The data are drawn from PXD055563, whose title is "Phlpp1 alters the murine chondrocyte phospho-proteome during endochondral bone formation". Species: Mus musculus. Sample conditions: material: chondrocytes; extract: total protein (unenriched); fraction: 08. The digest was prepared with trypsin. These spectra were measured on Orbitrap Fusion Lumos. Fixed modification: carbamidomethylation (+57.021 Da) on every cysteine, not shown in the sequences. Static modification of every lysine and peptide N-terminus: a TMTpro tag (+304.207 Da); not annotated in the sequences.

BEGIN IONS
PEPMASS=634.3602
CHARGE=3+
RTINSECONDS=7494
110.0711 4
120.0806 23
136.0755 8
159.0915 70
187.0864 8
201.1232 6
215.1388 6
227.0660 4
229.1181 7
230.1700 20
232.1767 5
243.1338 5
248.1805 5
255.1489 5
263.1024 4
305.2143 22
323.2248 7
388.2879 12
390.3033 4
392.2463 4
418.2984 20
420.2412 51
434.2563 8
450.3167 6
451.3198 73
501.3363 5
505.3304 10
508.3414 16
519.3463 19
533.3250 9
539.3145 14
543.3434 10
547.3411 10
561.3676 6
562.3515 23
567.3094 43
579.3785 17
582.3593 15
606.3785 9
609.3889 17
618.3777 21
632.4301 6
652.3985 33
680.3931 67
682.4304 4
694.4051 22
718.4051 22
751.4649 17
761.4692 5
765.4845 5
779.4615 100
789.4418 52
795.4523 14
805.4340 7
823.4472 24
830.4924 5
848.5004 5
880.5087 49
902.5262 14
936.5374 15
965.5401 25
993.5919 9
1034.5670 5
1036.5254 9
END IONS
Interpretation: N[+0.9840]FIVWLEDQK
Confidence: 99%
Molecular formula: C77[13C]14H139N15[15N]4O24
Monoisotopic mass: 1900.0591 Da
Mass error: -0.2 ppm
Matched intensity: 58%
Bonds covered: 9 of 9
Peak labels:
* 120.08 = imm. F
* 159.09 = imm. W
* 215.14 = internal LE-CO
* 243.13 = internal LE
* 305.21 = tag ion
* 392.25 = a1
* 420.24 = b1
* 451.32 = y1
* 539.31 = a2
* 561.37 = y2-H2O
* 562.35 = y2-NH3
* 567.31 = b2
* 579.38 = y2
* 652.40 = a3
* 680.39 = b3
* 694.41 = y3
* 751.46 = a4
* 779.46 = b4
* 805.43 = y4-H2O
* 823.45 = y4
* 936.54 = y5
* 965.54 = b5